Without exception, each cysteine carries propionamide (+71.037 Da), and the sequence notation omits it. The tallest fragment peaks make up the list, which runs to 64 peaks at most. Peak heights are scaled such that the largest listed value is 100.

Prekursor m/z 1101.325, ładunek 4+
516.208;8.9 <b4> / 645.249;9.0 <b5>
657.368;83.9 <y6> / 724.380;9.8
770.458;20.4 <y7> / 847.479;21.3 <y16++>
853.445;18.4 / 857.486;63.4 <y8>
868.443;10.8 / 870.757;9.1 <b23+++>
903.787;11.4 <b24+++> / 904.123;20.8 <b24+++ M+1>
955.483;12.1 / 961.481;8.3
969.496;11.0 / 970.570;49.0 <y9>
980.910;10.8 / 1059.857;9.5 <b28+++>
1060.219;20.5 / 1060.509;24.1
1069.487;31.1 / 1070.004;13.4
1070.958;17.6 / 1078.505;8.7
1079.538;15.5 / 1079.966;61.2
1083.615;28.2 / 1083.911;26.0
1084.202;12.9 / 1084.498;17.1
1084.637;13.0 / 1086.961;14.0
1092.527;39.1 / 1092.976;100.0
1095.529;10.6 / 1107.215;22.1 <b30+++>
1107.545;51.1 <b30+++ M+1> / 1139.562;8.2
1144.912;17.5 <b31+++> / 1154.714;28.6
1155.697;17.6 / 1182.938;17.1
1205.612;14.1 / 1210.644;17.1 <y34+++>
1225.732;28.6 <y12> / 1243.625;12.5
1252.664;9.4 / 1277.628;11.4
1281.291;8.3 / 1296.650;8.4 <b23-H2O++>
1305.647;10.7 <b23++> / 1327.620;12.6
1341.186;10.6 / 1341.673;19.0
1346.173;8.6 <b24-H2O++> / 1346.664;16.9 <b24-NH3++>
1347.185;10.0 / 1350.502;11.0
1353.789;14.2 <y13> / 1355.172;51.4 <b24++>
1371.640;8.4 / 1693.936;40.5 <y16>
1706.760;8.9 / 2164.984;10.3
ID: EAWEEKPINTALSAEHRPENLHGVPGWQAALLSLPGITNR [90%]
Modified residues: none | Share of listed intensity explained: 44% | Bonds covered: 12 of 39 | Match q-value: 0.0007 | Taxon: Homo sapiens

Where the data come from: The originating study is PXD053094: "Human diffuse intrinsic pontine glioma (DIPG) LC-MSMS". The sample was prepared from Homo sapiens. Whole-cell lysates of DIPG cells immunoprecipitated with anti-Flag affinity gel, eluates run on SDS-PAGE, Coomassie-stained bands excised, in-gel digested and analysed by LC-MS/MS on a Q Exactive HF; database search against human UniProt at 1% FDR. Conditions of this sample: material: anti-Flag immunoprecipitate from whole-cell lysate; extract: Flag affinity pull-down, SDS-PAGE gel bands. Digested with trypsin. MS/MS on Q Exactive HF, fragmentation by HCD.